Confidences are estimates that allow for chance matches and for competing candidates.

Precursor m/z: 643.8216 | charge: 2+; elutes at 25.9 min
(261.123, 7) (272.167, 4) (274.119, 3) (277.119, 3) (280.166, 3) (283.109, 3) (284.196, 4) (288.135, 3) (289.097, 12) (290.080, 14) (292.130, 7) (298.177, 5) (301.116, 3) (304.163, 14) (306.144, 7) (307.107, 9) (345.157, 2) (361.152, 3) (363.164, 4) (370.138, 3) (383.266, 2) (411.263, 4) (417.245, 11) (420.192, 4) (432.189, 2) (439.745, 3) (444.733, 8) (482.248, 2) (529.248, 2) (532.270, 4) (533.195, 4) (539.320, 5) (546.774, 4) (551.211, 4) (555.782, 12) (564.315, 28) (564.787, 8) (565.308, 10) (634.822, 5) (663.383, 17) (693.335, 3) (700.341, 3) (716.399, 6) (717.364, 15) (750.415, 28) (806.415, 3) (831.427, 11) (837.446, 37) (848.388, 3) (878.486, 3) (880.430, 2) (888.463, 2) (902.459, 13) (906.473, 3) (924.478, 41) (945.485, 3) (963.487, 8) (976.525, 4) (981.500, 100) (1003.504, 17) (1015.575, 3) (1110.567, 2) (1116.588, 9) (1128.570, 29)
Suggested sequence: SAFGSSSVFLER
Posterior probability: 99%
Modifications: none
Molecular formula: C57H87N15O19
Theoretical neutral mass: 1285.6303 Da
Cleavages seen: 9 of 11
Protein: Pyruvate carboxylase (pyc, Q1D5L2)
Location: 198-209
Protein's organism: Myxococcus xanthus
Stretches of unproven order: S1-A2, E11-R12
Fragment assignments:
  304.163 y2
  417.245 y3
  564.315 y4
  663.383 y5
  750.415 y6
  837.446 y7
  924.478 y8
  981.500 y9
  1128.570 y10
  564.787 y10(2+)
  306.144 b3
  363.164 b4
  906.473 y8-H2O
  963.487 y9-H2O
  482.248 y9-H2O(2+)
  1110.567 y10-H2O
  555.782 y10-H2O(2+)
  288.135 b3-H2O
  345.157 b4-H2O
  432.189 b5-H2O
  634.822 parent-H2O(2+)
  274.119 FGS-H2O internal
  292.130 FGS internal
Another precursor seems to contribute: AVLTADAIIDER [z=2] - b3 284.196, y4 532.270, y6 716.399, y8 902.459, y9 1003.504, y10 1116.588

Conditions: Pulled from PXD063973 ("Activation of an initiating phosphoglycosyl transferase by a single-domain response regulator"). The sample is from Myxococcus xanthus DK 1622. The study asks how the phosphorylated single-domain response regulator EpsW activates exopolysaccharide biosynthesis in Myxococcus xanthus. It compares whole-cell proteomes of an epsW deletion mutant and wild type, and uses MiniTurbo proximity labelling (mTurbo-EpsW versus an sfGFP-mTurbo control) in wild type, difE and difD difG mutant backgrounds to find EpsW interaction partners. Sample conditions: strain: DK1622 background; material: cells. Proteolysis was carried out with trypsin. Setup: Orbitrap Exploris 480, HCD.